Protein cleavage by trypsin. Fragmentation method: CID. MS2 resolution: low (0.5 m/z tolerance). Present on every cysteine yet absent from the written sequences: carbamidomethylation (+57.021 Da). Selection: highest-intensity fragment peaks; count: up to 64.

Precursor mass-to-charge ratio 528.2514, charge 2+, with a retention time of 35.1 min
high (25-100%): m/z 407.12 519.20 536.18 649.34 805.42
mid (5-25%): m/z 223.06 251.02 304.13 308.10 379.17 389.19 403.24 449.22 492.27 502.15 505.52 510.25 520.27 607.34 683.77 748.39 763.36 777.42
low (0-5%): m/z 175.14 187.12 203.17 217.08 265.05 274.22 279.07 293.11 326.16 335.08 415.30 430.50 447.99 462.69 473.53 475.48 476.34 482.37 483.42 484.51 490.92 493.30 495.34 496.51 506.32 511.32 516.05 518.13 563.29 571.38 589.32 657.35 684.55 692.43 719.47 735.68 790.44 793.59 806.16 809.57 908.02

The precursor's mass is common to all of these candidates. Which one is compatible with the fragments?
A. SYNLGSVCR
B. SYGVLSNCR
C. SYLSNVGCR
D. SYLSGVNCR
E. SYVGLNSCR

B, sequence SYGVLSNCR.

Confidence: very strong
What each peak is: y1+ 175.14 | y2+ 335.08 | y3+ 449.22 | y4+ 536.18 | y5+ 649.34 | y6+ 748.39 | y7+ 805.42 | y7++ 403.24 | b2+ 251.02 | b3+ 308.10 | b4+ 407.12 | b6+ 607.34 | y4-H2O+ 518.13 | b4-H2O+ 389.19 | b5-H2O+ 502.15 | b6-H2O+ 589.32 | a2+ 223.06 | a4+ 379.17 | a5+ 492.27 | p-H2O++ 519.20